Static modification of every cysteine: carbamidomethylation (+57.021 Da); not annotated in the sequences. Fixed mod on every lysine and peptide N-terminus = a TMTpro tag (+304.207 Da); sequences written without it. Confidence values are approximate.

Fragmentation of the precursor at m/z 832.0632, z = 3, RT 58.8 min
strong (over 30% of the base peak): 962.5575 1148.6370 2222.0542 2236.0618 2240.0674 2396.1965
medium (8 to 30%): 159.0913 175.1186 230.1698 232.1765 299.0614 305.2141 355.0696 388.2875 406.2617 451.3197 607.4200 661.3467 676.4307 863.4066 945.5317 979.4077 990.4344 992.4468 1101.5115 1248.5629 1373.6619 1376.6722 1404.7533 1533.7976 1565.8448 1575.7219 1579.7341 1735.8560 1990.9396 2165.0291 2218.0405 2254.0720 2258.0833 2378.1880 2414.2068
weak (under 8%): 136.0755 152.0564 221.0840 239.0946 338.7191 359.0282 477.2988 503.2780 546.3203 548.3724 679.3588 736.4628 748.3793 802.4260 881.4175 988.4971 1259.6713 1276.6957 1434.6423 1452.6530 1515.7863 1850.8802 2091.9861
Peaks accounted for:
* 962.5575 = y5
* 1148.6370 = y6
* 1735.8560 = y11
* 863.4066 = b6-H3PO4
* 1533.7976 = y9
* 406.2617 = b1
* 945.5317 = y5-NH3
* 661.3467 = b4-H3PO4
* 305.2141 = tag ion
* 607.4200 = y2
* 175.1186 = y1
* 1404.7533 = y8
* 992.4468 = b7-H3PO4
* 1990.9396 = y14-H3PO4
* 1248.5629 = b9-H3PO4
* 159.0913 = imm W
* 477.2988 = b2
* 546.3203 = b3-H3PO4
* 736.4628 = y3
* 1850.8802 = y12
* 1515.7863 = y9-H2O
* 1276.6957 = y7
* 748.3793 = b5-H3PO4
* 1434.6423 = b10-H3PO4
* 1259.6713 = y7-NH3
Peptide: TAS(+79.97)DSDEQQWPEEKR, probability 0.75 or TASDS(+79.97)DEQQWPEEKR, probability 0.25
Same sequence; the site is what is uncertain.
Species: Mus musculus
Observed mass: 2493.168 Da

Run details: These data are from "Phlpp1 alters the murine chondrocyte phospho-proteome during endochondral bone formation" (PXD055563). Biological source: Mus musculus. Experimental condition: material: chondrocytes; extract: phosphopeptide enriched (Fe-NTA); fraction: 08. Proteins were cut into peptides with trypsin. Recorded on Orbitrap Fusion Lumos.